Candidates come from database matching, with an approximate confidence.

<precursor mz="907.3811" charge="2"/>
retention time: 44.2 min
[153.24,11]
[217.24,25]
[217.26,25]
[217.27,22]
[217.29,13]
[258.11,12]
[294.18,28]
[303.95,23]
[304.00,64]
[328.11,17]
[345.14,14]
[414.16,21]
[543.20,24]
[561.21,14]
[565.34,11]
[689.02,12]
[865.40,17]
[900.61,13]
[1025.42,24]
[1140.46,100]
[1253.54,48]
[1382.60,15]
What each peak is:
y2	294.18
y7	865.40
y8	1025.42
y9	1140.46
y10	1253.54
y11	1382.60
b5	561.21
b4-H2O	414.16
b5-H2O	543.20
int(SQE)	345.14
Ranked matches:
* ESSQEIDC(cam)NDQDVFK (probable)
Monoisotopic mass: 1812.7472 Da; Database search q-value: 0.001; Observed mass: 1812.748 Da; Cleavage: one end was not made by the enzyme

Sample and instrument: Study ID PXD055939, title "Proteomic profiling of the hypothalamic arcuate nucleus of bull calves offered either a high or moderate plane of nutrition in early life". Taxonomy: Bos taurus. The study asks how a high versus moderate plane of nutrition from 2 to 12 weeks of age affects the proteome of the hypothalamic arcuate nucleus in dairy bull calves, in the context of earlier reproductive development. Arcuate nucleus tissue was collected at 12 weeks of age from calves in both diet groups and analysed by label-free proteomics, alongside miRNA and mRNA sequencing. The proteins were cleaved with trypsin. Run on Q Exactive HF, fragmented with HCD.